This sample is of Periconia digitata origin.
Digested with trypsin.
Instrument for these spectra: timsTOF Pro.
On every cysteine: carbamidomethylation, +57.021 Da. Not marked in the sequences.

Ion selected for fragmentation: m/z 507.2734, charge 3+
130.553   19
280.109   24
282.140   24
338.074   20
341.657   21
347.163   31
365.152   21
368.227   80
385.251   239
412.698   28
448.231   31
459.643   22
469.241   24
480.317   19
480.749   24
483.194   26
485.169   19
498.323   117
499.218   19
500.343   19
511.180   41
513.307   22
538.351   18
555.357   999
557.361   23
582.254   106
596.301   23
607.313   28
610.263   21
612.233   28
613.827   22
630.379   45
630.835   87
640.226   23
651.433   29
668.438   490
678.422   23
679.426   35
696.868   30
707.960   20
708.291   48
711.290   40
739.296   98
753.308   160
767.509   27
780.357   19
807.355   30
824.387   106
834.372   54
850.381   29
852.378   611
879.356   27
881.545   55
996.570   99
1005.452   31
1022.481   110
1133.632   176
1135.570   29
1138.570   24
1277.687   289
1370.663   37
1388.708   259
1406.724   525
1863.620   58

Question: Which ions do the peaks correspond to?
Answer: 385.251 -> y3 +PLR, 555.357 -> y5 +GL, 668.438 -> y6 +I, 767.509 -> y7 +V, 881.545 -> y8 +N, 996.570 -> y9 +D, 1133.632 -> y10 +H, 1277.687 -> y12 +GS, 1406.724 -> y13 +E, 753.308 -> b7, 852.378 -> b8 +V, 1022.481 -> b10 +IG, 1135.570 -> b11 +L, 368.227 -> y3-NH3, 630.835 -> y12-NH3^2+, 1388.708 -> y13-H2O, 282.140 -> b3-H2O, 834.372 -> b8-H2O, 1005.452 -> b10-NH3, 824.387 -> a8

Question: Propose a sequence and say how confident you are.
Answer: IEGSHDNVIGLPLR [99%]

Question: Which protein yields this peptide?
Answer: Maf-like protein (PDIGIT_LOCUS12406, A0A9W4UPU0), residues 215 to 228.

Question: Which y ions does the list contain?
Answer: y3, y5, y6, y7, y8, y9, y10, y12 and y13.

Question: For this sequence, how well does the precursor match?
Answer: Expected m/z 507.2791; deviation -11.2 ppm.

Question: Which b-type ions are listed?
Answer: b7, b8, b10 and b11.